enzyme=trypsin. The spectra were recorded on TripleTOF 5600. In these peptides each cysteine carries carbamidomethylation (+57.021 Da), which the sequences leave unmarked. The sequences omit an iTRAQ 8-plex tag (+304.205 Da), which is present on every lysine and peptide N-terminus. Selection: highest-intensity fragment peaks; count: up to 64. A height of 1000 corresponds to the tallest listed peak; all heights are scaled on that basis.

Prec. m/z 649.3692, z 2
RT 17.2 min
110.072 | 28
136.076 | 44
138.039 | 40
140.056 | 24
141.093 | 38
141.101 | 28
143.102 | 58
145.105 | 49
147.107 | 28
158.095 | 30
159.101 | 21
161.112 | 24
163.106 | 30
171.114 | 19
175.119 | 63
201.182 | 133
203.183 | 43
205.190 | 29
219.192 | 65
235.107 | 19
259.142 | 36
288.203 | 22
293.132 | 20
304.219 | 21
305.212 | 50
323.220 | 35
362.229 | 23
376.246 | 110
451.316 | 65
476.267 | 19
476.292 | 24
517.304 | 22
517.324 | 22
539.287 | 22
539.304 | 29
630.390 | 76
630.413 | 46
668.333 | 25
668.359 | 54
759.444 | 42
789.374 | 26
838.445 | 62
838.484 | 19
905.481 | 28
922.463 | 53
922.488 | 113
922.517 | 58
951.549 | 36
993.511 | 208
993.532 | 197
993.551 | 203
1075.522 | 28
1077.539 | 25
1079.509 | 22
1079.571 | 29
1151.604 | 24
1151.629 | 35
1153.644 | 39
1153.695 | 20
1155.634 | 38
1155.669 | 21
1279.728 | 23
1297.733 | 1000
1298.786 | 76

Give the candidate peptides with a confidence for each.
AYELGLATR
Confidence: confident, 99%

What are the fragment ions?
1297.73: precursor, 922.49: y8, 376.25: b1, 630.39: y6, 175.12: y1, 838.45: b5, 668.36: b3, 305.21: whole tag, 136.08: Imm-Y, 759.44: y7, 259.14: y2-NH3, 951.55: b6, 158.10: y1-NH3, 539.30: b2, 905.48: y8-NH3, 517.30: y5

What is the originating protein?
ABC transporter G family member (Ahy_B08g094432, A0A444Y907), residues 1941 to 1949; it is shared, with other genes numbering 6.

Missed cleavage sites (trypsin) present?
No, none.